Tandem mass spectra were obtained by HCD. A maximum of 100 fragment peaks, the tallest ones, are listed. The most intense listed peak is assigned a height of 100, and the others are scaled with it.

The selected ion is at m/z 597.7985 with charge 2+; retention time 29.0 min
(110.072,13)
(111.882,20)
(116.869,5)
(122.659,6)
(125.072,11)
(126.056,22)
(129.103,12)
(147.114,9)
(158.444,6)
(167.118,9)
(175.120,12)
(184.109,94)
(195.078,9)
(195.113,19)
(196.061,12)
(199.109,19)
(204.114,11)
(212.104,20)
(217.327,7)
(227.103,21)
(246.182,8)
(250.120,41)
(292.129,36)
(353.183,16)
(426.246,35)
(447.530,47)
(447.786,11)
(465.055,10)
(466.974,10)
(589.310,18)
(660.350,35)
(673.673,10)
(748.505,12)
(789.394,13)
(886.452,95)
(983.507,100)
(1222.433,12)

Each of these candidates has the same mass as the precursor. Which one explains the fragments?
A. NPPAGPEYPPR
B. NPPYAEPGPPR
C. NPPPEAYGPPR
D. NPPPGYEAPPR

Option C.

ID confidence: 99%
Annotated peaks:
- 167.118: internal-PP-CO
- 175.120: y1
- 184.109: a2
- 195.078: b2-NH3
- 195.113: internal-PP
- 199.109: internal-PE-CO
- 212.104: b2
- 227.103: internal-PE
- 292.129: b3-NH3
- 426.246: y4
- 589.310: y5
- 660.350: y6
- 789.394: y7
- 886.452: y8
- 983.507: y9